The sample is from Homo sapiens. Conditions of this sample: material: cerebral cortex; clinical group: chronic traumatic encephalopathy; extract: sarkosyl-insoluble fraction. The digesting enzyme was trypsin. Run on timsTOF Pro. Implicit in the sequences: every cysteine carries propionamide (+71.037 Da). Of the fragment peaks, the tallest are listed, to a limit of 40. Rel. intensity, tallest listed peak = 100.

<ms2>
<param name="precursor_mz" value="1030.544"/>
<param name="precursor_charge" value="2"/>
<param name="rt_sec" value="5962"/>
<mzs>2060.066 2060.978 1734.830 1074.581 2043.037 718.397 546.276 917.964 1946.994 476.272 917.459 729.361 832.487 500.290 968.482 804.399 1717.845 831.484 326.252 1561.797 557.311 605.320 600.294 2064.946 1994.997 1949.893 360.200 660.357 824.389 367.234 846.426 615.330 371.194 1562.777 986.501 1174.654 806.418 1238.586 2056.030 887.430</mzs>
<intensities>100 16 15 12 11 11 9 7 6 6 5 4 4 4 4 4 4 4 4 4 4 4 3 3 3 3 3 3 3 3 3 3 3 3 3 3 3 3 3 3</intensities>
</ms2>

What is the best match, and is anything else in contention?
ILVCGGDGTVGWILETIDK
Assignment confidence: 99%
Next best: none

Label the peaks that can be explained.
y4: 476.272
b4: 500.290
b5: 557.311
y5: 605.320
y6: 718.397
b7: 729.361
y7: 831.484
b9: 887.430
y17++: 917.459
y17++ 13C: 917.964
b10-H2O: 968.482
b10: 986.501
y9: 1074.581
y16: 1734.830
y18: 1946.994
p: 2060.066

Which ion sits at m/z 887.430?
The ion b9 accounts for m/z 887.430: the first 9 residues (ILVCGGDGT), charge 1+.

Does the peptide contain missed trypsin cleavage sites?
Zero missed sites.

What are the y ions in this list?
y4, y5, y6, y7, y9, y16, y17 and y18.